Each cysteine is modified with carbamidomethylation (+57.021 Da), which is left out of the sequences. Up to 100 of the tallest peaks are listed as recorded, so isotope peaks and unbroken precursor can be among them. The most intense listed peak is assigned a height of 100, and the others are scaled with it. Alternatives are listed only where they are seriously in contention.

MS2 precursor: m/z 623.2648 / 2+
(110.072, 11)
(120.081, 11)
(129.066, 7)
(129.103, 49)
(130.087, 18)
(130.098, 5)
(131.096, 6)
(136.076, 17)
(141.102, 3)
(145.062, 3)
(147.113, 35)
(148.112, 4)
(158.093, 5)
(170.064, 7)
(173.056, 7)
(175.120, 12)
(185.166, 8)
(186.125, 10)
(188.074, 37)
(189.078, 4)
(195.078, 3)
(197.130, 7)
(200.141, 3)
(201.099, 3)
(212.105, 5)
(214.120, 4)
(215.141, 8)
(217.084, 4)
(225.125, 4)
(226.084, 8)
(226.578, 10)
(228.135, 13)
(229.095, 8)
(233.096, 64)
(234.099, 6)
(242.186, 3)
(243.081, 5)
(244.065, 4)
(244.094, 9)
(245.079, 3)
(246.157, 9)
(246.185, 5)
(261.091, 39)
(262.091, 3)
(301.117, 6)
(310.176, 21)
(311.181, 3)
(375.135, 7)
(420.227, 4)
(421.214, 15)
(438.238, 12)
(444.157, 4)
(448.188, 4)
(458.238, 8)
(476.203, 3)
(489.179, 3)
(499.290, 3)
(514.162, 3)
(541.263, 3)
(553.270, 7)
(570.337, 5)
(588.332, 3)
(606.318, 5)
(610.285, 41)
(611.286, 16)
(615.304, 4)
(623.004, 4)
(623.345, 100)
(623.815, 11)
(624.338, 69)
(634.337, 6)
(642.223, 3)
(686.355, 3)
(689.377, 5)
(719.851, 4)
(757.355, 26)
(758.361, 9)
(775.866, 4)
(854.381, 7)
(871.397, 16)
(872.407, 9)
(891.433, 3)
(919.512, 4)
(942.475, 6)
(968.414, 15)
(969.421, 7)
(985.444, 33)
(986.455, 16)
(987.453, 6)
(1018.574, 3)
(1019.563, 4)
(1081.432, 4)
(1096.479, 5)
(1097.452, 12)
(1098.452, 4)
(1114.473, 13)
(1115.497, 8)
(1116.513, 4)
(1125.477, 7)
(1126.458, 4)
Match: MENNFGDQYK
Reliability: very high, 99%
Close rivals: none found
Modified residues: none | Calculated monoisotopic mass: 1244.5132 Da | Explained intensity: 54% | Backbone bonds with an ion: 9 of 9 | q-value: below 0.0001 | Neutral mass: 1244.515 Da
Annotation: 147.113 (y1), 310.176 (y2), 438.238 (y3), 553.270 (y4), 610.285 (y5), 757.355 (y6), 871.397 (y7), 985.444 (y8), 1114.473 (y9), 261.091 (b2), 375.135 (b3), 489.179 (b4), 129.103 (y1-18), 130.087 (y1-17), 420.227 (y3-18), 421.214 (y3-17), 854.381 (y7-17), 968.414 (y8-17), 1096.479 (y9-18), 1097.452 (y9-17), 243.081 (b2-18), 233.096 (a2), 145.062 (int. GD-28), 173.056 (int. GD), 201.099 (int. NN-28), 226.084 (int. EN-18), 229.095 (int. NN), 244.094 (int. EN), 301.117 (int. GDQ), 120.081 (imm. F), 136.076 (imm. Y), 234.099 (a2 iso1), 311.181 (y2 iso1), 611.286 (y5 iso1), 758.361 (y6 iso1), 872.407 (y7 iso1), 969.421 (y8-17 iso1), 986.455 (y8 iso1), 987.453 (y8 iso2), 1098.452 (y9-17 iso1)

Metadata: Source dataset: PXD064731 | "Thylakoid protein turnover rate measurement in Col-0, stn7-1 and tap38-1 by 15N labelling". The sample derives from Arabidopsis thaliana. The sample: strain: Col-0; genotype: wild type; treatment: 15N metabolic labelling. Protein digestion was performed with trypsin. The fragmentation method was HCD, and the measurements were made on Orbitrap Exploris 240.